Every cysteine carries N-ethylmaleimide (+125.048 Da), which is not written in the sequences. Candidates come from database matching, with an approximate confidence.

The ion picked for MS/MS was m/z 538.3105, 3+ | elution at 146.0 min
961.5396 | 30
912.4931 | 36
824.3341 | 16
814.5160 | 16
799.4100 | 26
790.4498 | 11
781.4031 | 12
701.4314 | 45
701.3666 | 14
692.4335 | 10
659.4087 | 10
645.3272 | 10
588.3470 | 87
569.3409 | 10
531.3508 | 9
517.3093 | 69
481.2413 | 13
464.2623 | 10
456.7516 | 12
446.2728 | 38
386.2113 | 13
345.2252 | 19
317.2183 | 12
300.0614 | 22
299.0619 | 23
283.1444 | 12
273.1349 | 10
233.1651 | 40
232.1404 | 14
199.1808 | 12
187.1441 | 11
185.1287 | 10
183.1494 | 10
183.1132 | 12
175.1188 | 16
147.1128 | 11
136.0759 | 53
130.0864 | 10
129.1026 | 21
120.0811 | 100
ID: FLSQHSVILAATLGR (secure, 99%)
Share of listed intensity explained: 60% | Backbone bonds with an ion: 9 of 14 | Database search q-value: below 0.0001
Peaks accounted for: 120.0811: imm(F); 588.3470: y6+; 517.3093: y5+; 701.4314: y7+; 233.1651: a2+; 446.2728: y4+; 912.4931: b8+; 799.4100: b7+; 345.2252: y3+; 175.1188: y1+; 814.5160: y8+; 232.1404: y2+; 781.4031: b7-H2O+; 456.7516: b8++; 569.3409: y11++; 185.1287: int. LA

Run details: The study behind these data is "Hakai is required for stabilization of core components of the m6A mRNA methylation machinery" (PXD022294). In terms of species, the sample is from Drosophila melanogaster. Digestion of the proteins employed trypsin. Spectra from Q Exactive Plus, fragmentation method HCD.